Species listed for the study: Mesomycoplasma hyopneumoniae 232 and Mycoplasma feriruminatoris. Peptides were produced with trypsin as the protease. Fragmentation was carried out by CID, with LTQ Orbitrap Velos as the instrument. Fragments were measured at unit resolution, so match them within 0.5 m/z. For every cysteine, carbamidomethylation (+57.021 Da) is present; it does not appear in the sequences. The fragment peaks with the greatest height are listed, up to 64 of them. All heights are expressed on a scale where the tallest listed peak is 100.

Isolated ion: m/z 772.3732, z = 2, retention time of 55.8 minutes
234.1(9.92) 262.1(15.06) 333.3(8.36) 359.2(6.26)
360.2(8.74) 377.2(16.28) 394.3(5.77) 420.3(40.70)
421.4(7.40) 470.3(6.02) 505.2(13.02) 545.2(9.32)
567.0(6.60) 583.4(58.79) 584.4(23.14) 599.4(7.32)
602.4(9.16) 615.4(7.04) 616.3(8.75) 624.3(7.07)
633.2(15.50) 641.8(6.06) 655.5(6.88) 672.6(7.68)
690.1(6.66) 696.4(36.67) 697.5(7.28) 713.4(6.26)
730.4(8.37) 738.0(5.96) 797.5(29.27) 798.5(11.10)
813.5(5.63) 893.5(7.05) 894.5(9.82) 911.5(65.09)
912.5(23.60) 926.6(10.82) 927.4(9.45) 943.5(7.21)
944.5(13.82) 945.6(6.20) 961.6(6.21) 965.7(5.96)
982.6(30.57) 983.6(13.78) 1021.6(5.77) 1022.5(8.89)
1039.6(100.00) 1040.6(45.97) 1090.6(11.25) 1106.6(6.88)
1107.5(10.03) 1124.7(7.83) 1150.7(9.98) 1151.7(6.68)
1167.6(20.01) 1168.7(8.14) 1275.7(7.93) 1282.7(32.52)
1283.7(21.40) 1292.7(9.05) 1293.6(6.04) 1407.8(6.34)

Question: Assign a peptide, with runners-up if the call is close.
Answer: FNDQGANTLYSVSK
Confidence: firm
Also possible: none

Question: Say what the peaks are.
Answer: 1039.6 -> y10 | 911.5 -> y8 | 583.4 -> y5 | 1040.6 -> y10 iso1 | 420.3 -> y4 | 696.4 -> y6 | 1282.7 -> y12 | 982.6 -> y9 | 797.5 -> y7 | 912.5 -> y8 iso1 | 1283.7 -> y12 iso1 | 1167.6 -> y11 | 377.2 -> b3 | 633.2 -> b6 | 262.1 -> b2 | 944.5 -> b9-NH3 | 983.6 -> y9 iso1 | 505.2 -> b4 | 798.5 -> y7 iso1 | 1107.5 -> b10-NH3 | 1150.7 -> y11-NH3 | 234.1 -> y2 or a2 | 894.5 -> y8-NH3 | 545.2 -> b5-NH3 | 1292.7 -> b12-H2O | 1022.5 -> y10-NH3 | 616.3 -> b6-NH3 | 360.2 -> b3-NH3 | 730.4 -> b7-NH3 | 333.3 -> y3 | 1168.7 -> y11 iso1 | 1124.7 -> b10 | 421.4 -> y4 iso1 | 697.5 -> y6 iso1 | 943.5 -> b9-H2O | 893.5 -> y8-H2O | 615.4 -> b6-H2O | 1106.6 -> b10-H2O | 1151.7 -> y11-NH3 iso1 | 359.2 -> b3-H2O | 961.6 -> b9 | 945.6 -> b9-NH3 iso1 | 641.8 -> y12²⁺ | 965.7 -> y9-NH3 | 1021.6 -> y10-H2O

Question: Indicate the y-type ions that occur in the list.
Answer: y3, y4, y5, y6, y7, y8, y9, y10, y11 and y12.

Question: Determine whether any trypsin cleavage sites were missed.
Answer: No site was missed.